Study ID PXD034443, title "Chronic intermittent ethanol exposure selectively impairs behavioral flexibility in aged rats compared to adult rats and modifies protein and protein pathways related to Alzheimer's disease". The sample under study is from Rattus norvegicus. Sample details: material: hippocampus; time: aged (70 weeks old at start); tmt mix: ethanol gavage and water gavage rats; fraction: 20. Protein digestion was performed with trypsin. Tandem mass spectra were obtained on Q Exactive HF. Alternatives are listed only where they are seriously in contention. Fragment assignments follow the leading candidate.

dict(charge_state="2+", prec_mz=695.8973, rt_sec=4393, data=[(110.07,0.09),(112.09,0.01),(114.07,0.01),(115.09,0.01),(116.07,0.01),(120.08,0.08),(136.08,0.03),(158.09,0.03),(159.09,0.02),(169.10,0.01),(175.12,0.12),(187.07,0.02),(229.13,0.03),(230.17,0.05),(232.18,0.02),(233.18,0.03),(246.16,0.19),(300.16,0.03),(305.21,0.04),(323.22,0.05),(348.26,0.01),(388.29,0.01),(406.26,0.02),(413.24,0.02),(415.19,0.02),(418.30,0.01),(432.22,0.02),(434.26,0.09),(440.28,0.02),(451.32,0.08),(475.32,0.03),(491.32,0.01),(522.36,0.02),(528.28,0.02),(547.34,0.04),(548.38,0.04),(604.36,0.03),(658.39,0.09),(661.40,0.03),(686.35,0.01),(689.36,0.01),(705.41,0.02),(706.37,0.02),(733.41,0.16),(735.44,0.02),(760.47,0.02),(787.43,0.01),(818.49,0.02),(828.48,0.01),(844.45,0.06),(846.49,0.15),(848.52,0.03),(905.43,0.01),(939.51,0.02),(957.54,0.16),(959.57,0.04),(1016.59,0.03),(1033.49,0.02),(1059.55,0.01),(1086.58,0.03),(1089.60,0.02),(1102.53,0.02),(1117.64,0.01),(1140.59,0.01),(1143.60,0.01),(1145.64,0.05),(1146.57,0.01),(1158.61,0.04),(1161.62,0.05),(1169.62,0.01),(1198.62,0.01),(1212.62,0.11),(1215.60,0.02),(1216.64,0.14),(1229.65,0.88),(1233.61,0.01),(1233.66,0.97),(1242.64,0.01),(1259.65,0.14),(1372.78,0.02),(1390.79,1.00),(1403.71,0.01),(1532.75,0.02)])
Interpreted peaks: 175.12 y(1) | 246.16 y(2) | 432.22 y(4) | 658.39 y(6) | 787.43 y(7) | 844.45 y(8) | 957.54 y(9) | 434.26 b(1) | 547.34 b(2) | 604.36 b(3) | 733.41 b(4) | 846.49 b(5) | 959.57 b(6) | 1016.59 b(7) | 1145.64 b(8) | 158.09 y(1)-NH3 | 229.13 y(2)-NH3 | 415.19 y(4)-NH3 | 528.28 y(5)-NH3 | 828.48 b(5)-H2O | 406.26 a(1) | 705.41 a(4) | 818.49 a(5) | 1117.64 a(8) | 1390.79 precursor | 300.16 internal-LGE | 413.24 internal-LGEL | 112.09 Imm-R-NH3 | 305.21 cleaved tag
Putative IDs:
* [TMTpro]-ELGELLGEAR (99%)
Mods: a TMTpro tag on the N-terminus
Formula: C54[13C]7H104N14[15N]2O20
Error: +0.9 ppm
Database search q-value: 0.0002
Species: Rattus norvegicus